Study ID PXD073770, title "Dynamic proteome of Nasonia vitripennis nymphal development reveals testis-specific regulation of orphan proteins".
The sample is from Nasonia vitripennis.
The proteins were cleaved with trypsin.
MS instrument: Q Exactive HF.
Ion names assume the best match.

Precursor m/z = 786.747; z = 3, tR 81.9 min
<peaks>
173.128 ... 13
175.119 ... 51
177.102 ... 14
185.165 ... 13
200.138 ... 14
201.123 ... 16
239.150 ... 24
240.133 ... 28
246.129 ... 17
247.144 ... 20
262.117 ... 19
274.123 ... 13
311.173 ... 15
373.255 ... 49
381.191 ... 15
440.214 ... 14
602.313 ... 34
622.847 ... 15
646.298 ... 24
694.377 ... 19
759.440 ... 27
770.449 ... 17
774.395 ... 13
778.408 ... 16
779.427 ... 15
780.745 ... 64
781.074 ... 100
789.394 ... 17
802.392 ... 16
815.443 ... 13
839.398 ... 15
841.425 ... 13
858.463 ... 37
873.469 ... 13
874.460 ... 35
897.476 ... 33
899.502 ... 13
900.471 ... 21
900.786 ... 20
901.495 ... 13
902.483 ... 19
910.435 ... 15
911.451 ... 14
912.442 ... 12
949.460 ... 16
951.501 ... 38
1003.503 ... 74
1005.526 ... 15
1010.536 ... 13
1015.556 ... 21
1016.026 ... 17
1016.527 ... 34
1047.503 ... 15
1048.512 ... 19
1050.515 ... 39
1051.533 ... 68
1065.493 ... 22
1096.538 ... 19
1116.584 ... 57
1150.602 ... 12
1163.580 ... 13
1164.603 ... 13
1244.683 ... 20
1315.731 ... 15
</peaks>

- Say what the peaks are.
  175.119 y1 +R | 759.440 y6 | 874.460 y7 +D | 1003.503 y8 +E | 1116.584 y9 +I | 1244.683 y10 +K | 622.847 y10²⁺ | 1315.731 y11 +A | 779.427 y13²⁺ +EL | 858.463 y15²⁺ +SA | 951.501 y16²⁺ +W | 1016.026 y17²⁺ +E | 1051.533 y18²⁺ +A | 239.150 b2-H2O | 240.133 b2-NH3 | 311.173 b3-NH3 | 440.214 b4-NH3 | 1096.538 b10-H2O | 780.745 precursor-H2O³⁺ | 781.074 precursor-NH3³⁺ | 200.138 int KA | 1016.527 y17²⁺ iso1

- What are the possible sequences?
  QKAEWSAELAKIEDEIQTLR
Match probability: 99%
Apparently also in the isolation window: GFGFITFAEPGSVDK, 2+, precursor 786.39. Ions: 262.117 b3 | 602.313 y6 | 802.392 y8 | 841.425 b8 | 949.460 y9 | 1050.515 y10